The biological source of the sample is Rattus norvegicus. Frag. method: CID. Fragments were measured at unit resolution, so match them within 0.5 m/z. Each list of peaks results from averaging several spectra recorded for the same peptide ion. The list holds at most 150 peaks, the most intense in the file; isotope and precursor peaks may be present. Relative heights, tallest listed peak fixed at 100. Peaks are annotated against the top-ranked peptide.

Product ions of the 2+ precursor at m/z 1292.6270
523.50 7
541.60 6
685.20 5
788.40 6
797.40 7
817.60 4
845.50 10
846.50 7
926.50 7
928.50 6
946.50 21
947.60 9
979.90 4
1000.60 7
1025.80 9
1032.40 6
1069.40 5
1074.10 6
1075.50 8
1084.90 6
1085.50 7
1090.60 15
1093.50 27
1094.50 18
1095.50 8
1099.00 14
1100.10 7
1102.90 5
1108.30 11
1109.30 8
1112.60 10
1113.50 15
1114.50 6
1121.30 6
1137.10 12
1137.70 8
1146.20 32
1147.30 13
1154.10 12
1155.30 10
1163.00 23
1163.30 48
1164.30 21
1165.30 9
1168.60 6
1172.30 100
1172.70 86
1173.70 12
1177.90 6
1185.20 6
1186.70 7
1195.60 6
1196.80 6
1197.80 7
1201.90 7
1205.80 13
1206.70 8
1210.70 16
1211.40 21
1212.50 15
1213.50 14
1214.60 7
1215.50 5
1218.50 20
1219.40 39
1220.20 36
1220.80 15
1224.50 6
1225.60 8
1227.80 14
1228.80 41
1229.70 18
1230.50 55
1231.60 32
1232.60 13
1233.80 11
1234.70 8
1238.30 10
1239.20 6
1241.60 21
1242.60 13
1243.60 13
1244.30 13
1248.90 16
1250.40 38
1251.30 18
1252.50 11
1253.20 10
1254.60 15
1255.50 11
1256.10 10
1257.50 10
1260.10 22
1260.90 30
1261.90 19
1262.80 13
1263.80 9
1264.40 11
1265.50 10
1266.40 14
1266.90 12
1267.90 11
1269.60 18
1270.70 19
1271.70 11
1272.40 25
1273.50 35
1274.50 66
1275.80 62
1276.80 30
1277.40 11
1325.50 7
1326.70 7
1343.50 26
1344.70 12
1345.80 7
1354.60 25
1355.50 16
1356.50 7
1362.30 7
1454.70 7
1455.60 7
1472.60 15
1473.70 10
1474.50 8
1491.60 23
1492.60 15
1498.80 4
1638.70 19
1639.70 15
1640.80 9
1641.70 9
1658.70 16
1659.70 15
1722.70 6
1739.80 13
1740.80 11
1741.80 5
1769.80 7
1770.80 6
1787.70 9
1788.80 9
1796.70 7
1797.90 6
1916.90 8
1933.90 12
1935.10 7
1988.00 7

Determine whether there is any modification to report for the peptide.
Negative.

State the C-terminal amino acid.
That is lysine (K).

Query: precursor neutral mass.
Subtract 1.00728 from the m/z and multiply the result by 2: 2583.239 Da.

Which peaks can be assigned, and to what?
788.40: y6 | 797.40: b7 | 845.50: y7 | 846.50: y7 isotope | 926.50: b8 | 928.50: y8-18 | 946.50: y8 | 947.60: y8 isotope | 1075.50: y9-18 | 1093.50: y9 | 1112.60: b9 | 1146.20: b19(2+) | 1172.30: y19(2+) | 1219.40: b20(2+) | 1224.50: b10-17 | 1230.50: y10 | 1231.60: y10 isotope | 1241.60: b10 | 1242.60: b10 isotope | 1325.50: y11-18 | 1343.50: y11 | 1344.70: y11 isotope | 1354.60: b11 | 1355.50: b11 isotope | 1454.70: y12-18 | 1455.60: y12-17 | 1472.60: y12 | 1491.60: b12 | 1492.60: b12 isotope | 1638.70: b13 | 1639.70: b13 isotope | 1658.70: y13 | 1659.70: y13 isotope | 1722.70: b14-17 | 1739.80: b14 | 1740.80: b14 isotope | 1769.80: y14-18 | 1787.70: y14 | 1788.80: y14 isotope | 1796.70: b15 | 1916.90: y15 | 1933.90: b16 | 1935.10: b16 isotope | 1988.00: y16

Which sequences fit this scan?
LKPEEAEEWEIHFTGHQTQFK
Estimated confidence: 0.99